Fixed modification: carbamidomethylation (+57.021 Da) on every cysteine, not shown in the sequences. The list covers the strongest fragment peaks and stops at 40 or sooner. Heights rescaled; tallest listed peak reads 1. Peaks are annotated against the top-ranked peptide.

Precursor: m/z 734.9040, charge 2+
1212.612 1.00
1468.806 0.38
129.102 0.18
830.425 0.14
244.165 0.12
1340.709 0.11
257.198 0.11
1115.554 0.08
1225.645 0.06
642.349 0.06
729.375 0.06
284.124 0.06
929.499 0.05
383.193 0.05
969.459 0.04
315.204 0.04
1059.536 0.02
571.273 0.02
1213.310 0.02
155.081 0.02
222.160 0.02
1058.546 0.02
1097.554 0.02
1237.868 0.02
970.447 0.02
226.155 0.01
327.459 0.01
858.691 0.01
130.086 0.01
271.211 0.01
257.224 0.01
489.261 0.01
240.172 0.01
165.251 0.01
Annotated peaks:
mz,ion
244.165,y2 +PK
315.204,y3 +A
642.349,y6 +PTE
729.375,y7 +S
830.425,y8 +T
929.499,y9 +V
1058.546,y10 +E
1115.554,y11 +G
1212.612,y12 +P
1340.709,y13 +K
257.198,b2 +KK
1225.645,b12
129.102,y1-H2O
130.086,y1-NH3
226.155,y2-H2O
1097.554,y11-H2O
240.172,b2-NH3
1468.806,parent
155.081,int(PG)
284.124,int(PGE)
383.193,int(PGEV)
571.273,int(PGEVTS)
Peptide call: KKPGEVTSPTEAPK
Estimated confidence: 99%
Close rivals: n/a
Chemical formula: C64H109N17O22
Mass error: +0.1 ppm
Bonds covered: 10 of 13
Protein: Protein argonaute-2-like (LOC113497680, A0A7E5VYF7)
Position in protein: 136-149
Species: Trichoplusia ni
Precursor neutral mass: 1467.793 Da
Residues whose order the peaks leave open: P9-E11, P13-K14

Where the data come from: Species listed for the study: Spodoptera frugiperda and Trichoplusia ni. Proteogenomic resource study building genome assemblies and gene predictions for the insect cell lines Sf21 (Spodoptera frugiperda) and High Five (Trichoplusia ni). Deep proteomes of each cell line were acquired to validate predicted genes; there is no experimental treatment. Sample details: strain: High Five; material: cells; extract: tryptic peptides, high pH reversed-phase prefractionated; method: MaxQuant Andromeda peak list, HCD FTMS. Protein cleavage by trypsin. Peaks come from MaxQuant's processed lists, in which most multiply charged fragments are given as 1+.